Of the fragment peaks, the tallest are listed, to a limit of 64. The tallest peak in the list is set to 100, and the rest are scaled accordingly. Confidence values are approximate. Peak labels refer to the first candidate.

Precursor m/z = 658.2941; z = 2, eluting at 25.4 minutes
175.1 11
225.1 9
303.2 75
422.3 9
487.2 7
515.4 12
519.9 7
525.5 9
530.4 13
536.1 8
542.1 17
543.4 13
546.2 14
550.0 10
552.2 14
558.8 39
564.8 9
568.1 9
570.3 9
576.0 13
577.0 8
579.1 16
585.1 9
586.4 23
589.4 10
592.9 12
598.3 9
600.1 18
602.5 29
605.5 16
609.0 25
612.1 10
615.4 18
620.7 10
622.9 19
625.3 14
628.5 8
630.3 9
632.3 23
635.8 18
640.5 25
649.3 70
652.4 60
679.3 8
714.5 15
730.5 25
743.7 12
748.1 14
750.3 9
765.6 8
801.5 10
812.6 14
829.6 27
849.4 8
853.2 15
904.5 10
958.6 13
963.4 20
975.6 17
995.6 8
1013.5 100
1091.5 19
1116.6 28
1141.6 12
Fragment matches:
y1: 175.1
b2: 225.1
y4-18 or y9^2+: 546.2
precursor-18^2+: 649.3
y5: 679.3
y6: 750.3
y7: 849.4
y8: 963.4
y9: 1091.5
b10: 1141.6
Leading candidate: SHKNVADDC(+57.02)NR
Confidence: 90%
Close rivals: none close
Mass error: +0.1 ppm
Matched intensity: 15%
Protein: Sorting nexin (SNX6, A0A6J0VBB4)
Residues: 237-247
Organism: Pogona vitticeps
Precursor neutral mass: 1314.574 Da

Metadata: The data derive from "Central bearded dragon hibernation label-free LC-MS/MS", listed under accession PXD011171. Derived from Pogona vitticeps. The proteins underwent trypsin digestion. Instrument for these spectra: Orbitrap Fusion Lumos. Expect fragment mass errors of up to 0.5 m/z.